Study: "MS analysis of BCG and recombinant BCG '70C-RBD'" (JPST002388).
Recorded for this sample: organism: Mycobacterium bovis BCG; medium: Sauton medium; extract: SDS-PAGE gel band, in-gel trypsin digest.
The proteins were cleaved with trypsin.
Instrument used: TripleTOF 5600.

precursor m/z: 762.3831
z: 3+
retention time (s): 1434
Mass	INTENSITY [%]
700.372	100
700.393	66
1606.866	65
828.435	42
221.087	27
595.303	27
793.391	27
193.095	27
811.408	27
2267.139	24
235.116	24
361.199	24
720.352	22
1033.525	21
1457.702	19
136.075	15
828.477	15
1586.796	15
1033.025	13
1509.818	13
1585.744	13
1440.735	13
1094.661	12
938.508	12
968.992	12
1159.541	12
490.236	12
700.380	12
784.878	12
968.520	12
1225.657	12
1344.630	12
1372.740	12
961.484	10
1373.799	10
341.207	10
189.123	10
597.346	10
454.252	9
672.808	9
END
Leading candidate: GYEETVPHFVNALQPIEWR, probability 0.99
Theoretical neutral mass: 2284.1277 Da | Precursor error: -0.1 ppm | Matched intensity: 55% | Backbone bonds with an ion: 12 of 18 | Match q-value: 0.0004
Matched peaks: y2 361.20 | y3 490.24 | y5 700.38 | y6 828.44 | y10 1225.66 | y11 1372.74 | y12 1509.82 | y13 1606.87 | y16++ 968.52 | y17++ 1033.03 | b10 1159.54 | b12 1344.63 | b12++ 672.81 | b13 1457.70 | b14 1585.74 | b14++ 793.39 | y6-NH3 811.41 | b13-H2O++ 720.35 | b14-NH3++ 784.88 | a2 193.10 | int(PHFVN) 595.30 | immonium Y 136.08 | y17++ isotope 1033.53